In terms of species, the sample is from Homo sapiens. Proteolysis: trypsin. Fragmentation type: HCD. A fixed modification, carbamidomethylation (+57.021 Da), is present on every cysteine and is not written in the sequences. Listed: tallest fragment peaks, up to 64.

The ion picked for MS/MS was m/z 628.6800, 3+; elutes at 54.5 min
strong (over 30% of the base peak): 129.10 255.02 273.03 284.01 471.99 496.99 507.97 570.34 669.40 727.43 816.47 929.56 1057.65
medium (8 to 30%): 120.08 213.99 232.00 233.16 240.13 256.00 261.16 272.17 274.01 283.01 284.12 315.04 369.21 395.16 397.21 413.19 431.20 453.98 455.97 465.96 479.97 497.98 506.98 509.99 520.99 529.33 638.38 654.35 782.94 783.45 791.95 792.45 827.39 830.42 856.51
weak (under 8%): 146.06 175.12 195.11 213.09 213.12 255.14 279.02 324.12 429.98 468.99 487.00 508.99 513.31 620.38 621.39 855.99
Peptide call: (ac)-MKEPDAIKLFVGQIPR
Conf.: 0.90
Alternative assignments: none
Mods: acetylation on the N-terminus
Chemical formula: C86H142N22O23S
Calculated mass: 1883.0339 Da
Precursor error: -8.3 ppm
Matched intensity: 41%
Backbone bonds with an ion: 12 of 15
Protein's organism: Homo sapiens
Neutral mass: 1883.018 Da
Fragment annotation: immonium F 120.08, a1 146.06, y1 175.12, y2-NH3 255.14, y2 272.17, int PDA 284.12, int PDAI 397.21, b3-H2O 413.19, b3 431.20, y4 513.31, y9²⁺ 529.33, y5 570.34, y11²⁺ 621.39, int PDAIKL 638.38, y6 669.40, y13²⁺ 727.43, y14-H2O²⁺ 782.94, y14-H2O²⁺+i 783.45, y14²⁺ 791.95, y14²⁺+i 792.45, y7 816.47, b7 827.39, y15²⁺ 855.99, y8 929.56, y9 1057.65